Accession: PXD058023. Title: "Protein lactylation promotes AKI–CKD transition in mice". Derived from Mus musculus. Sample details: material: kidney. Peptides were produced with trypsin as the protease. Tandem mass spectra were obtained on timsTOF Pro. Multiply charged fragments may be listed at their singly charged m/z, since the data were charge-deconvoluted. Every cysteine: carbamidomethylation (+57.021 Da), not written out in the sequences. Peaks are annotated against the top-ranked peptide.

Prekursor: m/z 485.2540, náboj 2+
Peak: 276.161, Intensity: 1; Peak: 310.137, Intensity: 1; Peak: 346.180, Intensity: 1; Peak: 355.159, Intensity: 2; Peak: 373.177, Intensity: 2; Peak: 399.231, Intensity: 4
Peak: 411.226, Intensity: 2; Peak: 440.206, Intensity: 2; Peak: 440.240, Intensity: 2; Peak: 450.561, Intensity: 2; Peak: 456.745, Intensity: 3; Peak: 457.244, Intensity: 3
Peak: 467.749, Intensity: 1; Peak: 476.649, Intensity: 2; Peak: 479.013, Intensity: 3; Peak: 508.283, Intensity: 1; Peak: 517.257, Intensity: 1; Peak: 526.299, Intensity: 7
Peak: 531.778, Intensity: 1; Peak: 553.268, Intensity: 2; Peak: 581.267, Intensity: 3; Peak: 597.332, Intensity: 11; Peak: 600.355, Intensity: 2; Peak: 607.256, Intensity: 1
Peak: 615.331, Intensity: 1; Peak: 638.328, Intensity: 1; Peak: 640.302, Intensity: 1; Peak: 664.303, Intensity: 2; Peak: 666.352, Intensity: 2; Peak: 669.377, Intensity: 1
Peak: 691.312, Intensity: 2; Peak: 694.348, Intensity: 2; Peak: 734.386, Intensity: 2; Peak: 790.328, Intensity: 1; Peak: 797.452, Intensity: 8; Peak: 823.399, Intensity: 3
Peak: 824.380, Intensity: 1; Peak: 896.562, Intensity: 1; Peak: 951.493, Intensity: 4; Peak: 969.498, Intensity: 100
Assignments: 526.299 = y4 | 597.332 = y5 +A | 797.452 = y6 +K(+72.02) | 399.231 = y6^2 | 456.745 = y7^2 +D | 373.177 = b3 +GDK(+72.02) | 581.267 = b5 +AH | 694.348 = b6 +I | 823.399 = b7 +E | 508.283 = y4-H2O | 355.159 = b3-H2O | 969.498 = prec | 457.244 = y7^2 iso1
Proposed sequence: GDK(+72.02)AHIEK (moderate, 75%)
Measured neutral mass: 968.493 Da